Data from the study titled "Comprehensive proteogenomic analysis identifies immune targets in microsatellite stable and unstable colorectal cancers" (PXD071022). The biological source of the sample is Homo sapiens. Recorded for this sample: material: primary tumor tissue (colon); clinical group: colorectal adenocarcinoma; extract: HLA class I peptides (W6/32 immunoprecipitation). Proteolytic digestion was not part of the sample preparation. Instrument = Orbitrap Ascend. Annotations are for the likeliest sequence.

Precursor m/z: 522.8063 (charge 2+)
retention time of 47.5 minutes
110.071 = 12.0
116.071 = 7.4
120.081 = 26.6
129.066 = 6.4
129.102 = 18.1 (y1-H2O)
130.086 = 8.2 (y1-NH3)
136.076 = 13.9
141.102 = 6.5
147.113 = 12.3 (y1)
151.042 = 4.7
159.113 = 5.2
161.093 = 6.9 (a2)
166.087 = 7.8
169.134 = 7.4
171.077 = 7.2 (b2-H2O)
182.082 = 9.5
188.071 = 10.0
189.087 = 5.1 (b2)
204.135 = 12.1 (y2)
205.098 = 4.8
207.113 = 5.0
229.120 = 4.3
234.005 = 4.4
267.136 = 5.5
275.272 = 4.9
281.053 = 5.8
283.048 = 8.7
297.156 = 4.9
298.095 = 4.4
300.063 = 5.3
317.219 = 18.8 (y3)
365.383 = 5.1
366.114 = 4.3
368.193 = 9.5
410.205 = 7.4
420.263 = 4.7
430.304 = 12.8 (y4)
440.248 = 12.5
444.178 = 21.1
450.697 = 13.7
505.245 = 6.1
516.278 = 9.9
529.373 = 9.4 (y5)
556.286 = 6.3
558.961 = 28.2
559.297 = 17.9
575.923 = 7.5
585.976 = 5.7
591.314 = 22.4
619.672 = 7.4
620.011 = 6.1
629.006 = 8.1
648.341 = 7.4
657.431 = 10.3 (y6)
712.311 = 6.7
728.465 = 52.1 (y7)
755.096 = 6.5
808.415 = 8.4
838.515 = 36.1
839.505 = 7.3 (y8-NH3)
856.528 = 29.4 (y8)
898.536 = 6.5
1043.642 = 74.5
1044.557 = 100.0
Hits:
- STQAQVLLGK [high, 99%]
Formula: C45H81N13O15
Monoisotopic mass: 1043.5975 Da
Mass error: +0.5 ppm
Matched intensity: 25%
Bond coverage: 8 of 9
Taxon: Homo sapiens
Neutral mass: 1043.598 Da
Residues whose order the peaks leave open: S1-T2